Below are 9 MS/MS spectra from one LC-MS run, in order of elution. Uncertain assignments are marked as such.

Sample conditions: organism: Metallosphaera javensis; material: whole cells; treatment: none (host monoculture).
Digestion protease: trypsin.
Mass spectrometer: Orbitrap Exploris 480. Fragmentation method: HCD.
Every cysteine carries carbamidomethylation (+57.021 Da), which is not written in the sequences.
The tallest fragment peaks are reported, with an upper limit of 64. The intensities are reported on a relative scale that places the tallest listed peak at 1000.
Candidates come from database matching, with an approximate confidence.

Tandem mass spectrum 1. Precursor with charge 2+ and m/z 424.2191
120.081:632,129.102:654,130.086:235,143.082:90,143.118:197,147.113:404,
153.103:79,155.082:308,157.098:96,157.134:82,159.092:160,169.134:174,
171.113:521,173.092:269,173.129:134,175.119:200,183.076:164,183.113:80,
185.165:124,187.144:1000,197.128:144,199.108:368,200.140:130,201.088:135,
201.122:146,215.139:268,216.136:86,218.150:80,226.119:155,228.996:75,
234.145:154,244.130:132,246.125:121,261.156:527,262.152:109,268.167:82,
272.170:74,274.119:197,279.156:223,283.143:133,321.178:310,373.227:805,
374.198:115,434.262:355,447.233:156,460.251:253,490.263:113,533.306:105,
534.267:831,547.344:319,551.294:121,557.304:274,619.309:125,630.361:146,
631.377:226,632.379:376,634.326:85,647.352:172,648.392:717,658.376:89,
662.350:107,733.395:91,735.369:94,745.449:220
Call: EAISWNK (85%)
PTMs: none; Chemical formula: C38H58N10O12; Residues whose order the peaks leave open: E1-A2
Annotated peaks: {"y1-18": 129.102, "y1-17": 130.086, "y1": 147.113, "W immonium": 159.092, "a2": 173.092, "b2-18": 183.076, "b2": 201.088, "y2-17": 244.130, "y2": 261.156, "y3": 447.233, "y4": 534.267, "y5": 647.352}

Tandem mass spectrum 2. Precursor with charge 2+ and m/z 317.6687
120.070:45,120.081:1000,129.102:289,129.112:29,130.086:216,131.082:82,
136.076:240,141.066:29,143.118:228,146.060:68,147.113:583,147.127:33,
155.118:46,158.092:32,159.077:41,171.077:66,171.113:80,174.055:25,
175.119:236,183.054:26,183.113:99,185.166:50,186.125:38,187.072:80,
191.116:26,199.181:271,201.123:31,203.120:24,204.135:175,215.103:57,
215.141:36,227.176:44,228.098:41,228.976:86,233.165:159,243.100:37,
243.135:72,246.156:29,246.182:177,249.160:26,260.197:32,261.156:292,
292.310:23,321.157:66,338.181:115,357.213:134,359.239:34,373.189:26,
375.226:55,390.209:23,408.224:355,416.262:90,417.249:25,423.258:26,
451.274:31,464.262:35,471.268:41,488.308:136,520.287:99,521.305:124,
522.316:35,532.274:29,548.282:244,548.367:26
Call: unidentified

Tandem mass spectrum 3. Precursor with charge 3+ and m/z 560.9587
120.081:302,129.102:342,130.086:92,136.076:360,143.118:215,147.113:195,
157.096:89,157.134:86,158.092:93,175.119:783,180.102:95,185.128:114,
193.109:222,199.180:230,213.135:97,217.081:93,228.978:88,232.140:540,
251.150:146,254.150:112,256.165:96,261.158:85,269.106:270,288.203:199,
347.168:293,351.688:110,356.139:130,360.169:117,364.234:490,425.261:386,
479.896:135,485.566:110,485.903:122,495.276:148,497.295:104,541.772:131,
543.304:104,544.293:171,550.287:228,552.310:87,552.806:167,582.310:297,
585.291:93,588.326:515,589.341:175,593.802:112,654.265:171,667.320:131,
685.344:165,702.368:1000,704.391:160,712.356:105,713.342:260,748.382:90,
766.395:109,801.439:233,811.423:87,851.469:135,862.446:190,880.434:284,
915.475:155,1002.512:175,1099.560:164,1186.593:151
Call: not identified

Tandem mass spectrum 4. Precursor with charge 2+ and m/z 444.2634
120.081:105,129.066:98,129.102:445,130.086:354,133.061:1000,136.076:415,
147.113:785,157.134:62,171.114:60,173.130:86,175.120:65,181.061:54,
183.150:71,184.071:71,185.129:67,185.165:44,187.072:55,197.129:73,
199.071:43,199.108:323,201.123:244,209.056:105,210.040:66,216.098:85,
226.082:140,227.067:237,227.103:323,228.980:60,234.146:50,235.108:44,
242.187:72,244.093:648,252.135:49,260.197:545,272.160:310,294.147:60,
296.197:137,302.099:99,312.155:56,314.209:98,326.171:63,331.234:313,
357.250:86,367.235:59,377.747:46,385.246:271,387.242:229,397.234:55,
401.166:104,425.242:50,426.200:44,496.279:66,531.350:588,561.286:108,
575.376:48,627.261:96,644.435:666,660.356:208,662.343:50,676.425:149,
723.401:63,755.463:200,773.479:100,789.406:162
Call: DQLSLAIK (80%)
Annotated peaks: {"y1-18": 129.102, "y1-17": 130.086, "y1": 147.113, "int LA-28": 157.134, "int LS-28": 173.130, "int LA": 185.129, "int LS": 201.123, "a2": 216.098, "b2-18": 226.082, "b2-17": 227.067, "y2-18": 242.187, "b2": 244.093, "y2": 260.197, "int SLA": 272.160, "y3-17": 314.209, "y3": 331.234, "y7-18(2+)": 377.747, "int LSLA": 385.246, "b4-18": 426.200, "y5": 531.350, "y6": 644.435, "b7-18": 723.401, "y7-17": 755.463}

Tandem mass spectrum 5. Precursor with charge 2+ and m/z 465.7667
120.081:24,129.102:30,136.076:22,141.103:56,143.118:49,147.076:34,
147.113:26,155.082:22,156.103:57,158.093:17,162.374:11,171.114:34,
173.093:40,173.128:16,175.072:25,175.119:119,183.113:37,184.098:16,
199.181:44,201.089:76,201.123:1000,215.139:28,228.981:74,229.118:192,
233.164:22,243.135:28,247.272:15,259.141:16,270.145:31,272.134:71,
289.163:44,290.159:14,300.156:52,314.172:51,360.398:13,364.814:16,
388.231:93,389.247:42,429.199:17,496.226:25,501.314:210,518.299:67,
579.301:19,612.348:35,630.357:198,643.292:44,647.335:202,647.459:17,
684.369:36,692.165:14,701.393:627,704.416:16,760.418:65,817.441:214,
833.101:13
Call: LGIEELTR (95%)
PTMs: none; Chemical formula: C40H71N11O14; Residues whose order the peaks leave open: L6-T7
Annotated peaks: {"a2": 143.118, "y1-17": 158.093, "b2": 171.114, "y1": 175.119, "y2-17": 259.141, "y3": 389.247, "y4": 518.299, "y5": 647.335, "y6": 760.418, "y7": 817.441}

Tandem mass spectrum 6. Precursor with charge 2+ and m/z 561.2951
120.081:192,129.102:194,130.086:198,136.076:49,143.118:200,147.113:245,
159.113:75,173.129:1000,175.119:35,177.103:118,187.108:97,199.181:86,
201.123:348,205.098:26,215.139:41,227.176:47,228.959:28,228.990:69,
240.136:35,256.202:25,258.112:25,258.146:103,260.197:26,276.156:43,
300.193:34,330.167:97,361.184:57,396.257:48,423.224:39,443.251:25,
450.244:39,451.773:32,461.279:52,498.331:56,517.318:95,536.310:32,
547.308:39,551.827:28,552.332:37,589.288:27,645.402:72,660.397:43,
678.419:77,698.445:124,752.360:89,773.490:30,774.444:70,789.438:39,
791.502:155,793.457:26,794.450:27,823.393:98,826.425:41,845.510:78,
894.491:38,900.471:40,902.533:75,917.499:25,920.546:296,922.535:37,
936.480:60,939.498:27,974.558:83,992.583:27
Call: GFQELTGELK (95%)
PTMs: none; Chemical formula: C50H80N12O17; Residues whose order the peaks leave open: G1-F2, T6-E8
Annotated peaks: {"F immonium": 120.081, "y1-18": 129.102, "y1-17": 130.086, "y1": 147.113, "a2": 177.103, "b2": 205.098, "y2": 260.197, "y8-18(2+)": 450.244, "y5": 547.308, "y6": 660.397, "y7": 789.438, "y8-17": 900.471, "y8": 917.499}

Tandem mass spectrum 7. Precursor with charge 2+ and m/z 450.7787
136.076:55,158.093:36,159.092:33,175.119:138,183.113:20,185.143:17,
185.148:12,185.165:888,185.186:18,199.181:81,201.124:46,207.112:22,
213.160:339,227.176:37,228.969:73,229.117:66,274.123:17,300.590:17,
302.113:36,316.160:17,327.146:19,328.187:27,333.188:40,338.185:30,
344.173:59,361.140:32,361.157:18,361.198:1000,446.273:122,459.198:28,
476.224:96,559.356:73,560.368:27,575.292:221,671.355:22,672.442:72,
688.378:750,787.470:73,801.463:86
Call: LDLILASR (90%)
PTMs: none; Chemical formula: C40H73N11O12; Residues whose order the peaks leave open: A6-S7
Annotated peaks: {"y1-17": 158.093, "y1": 175.119, "a2": 201.124, "b2": 229.117, "y3-17": 316.160, "y3": 333.188, "y4": 446.273, "y5": 559.356, "y6": 672.442, "y7": 787.470}

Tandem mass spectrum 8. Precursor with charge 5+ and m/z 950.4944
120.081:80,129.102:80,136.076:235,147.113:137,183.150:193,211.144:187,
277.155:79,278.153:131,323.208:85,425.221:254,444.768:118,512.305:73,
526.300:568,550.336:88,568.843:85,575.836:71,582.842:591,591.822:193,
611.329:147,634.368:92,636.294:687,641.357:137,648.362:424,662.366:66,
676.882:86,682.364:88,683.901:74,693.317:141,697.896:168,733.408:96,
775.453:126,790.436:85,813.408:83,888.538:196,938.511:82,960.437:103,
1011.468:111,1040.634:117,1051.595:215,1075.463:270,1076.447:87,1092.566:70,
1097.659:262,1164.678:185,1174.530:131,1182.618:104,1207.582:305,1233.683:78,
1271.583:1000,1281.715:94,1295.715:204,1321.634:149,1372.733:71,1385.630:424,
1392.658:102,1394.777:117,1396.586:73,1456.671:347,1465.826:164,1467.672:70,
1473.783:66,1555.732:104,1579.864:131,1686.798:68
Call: unassigned

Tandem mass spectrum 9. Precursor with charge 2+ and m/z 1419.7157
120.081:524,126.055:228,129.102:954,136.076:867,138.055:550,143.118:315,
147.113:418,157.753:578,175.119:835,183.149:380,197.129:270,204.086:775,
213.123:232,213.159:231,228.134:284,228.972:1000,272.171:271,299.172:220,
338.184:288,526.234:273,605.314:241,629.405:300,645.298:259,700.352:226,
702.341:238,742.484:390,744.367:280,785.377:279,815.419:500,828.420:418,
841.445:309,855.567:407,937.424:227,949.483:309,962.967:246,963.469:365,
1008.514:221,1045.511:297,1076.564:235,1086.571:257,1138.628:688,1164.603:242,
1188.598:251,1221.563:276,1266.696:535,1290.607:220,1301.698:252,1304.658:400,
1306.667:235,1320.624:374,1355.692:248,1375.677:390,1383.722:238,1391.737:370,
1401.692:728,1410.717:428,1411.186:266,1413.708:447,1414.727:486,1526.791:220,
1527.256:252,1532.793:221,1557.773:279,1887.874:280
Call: no peptide assigned